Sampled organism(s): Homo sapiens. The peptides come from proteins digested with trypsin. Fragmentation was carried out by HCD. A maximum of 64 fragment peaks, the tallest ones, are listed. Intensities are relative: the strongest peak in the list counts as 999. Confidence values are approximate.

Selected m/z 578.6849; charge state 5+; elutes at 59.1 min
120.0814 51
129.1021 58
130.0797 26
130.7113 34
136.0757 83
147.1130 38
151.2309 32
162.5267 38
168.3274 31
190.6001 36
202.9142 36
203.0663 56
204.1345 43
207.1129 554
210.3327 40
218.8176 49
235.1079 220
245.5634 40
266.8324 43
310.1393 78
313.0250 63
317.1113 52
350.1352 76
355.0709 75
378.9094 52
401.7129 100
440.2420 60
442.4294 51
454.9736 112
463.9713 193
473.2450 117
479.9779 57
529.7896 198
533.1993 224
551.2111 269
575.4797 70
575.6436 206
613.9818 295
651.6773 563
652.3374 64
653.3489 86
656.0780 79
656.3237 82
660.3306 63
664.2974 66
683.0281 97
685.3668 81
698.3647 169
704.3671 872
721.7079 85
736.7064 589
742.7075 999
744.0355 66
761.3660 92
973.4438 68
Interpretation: SFDSNLDGTLDFKEYVIALHM(+15.99)TTAGK
Confidence: 99%
Could also be: nothing close
Modified residues: oxidation on M21
Precursor mass error: -0.7 ppm
Matched intensity: 66%
Bonds covered: 14 of 25
Protein match: Recoverin (RCVRN, P35243)
Location: 72-97
Species: Homo sapiens
Order not fixed by the main ion series: S1-F2, S4-N5, F12-V16, A18-L19, H20-A24
Ion assignments:
120.0814 51 imm. F
129.1021 58 y1-H2O
130.0797 26 none
130.7113 34 none
136.0757 83 imm. Y
147.1130 38 y1
151.2309 32 none
162.5267 38 none
168.3274 31 none
190.6001 36 none
202.9142 36 none
203.0663 56 int. DS
204.1345 43 y2
207.1129 554 a2
210.3327 40 none
218.8176 49 none
235.1079 220 b2
245.5634 40 none
266.8324 43 none
310.1393 78 none
313.0250 63 none
317.1113 52 int. DSN
350.1352 76 b3
355.0709 75 none
378.9094 52 none
401.7129 100 none
440.2420 60 none
442.4294 51 none
454.9736 112 none
463.9713 193 none
473.2450 117 y9^2
479.9779 57 none
529.7896 198 y10^2
533.1993 224 b5-H2O
551.2111 269 b5
575.4797 70 none
575.6436 206 y15^3
613.9818 295 y16^3
651.6773 563 y17^3
652.3374 64 y12-NH3^2
653.3489 86 none
656.0780 79 none
656.3237 82 none
660.3306 63 none
664.2974 66 b6
683.0281 97 none
685.3668 81 y18^3
698.3647 169 none
704.3671 872 y19^3
721.7079 85 none
736.7064 589 none
742.7075 999 y20^3
744.0355 66 none
761.3660 92 y7
973.4438 68 none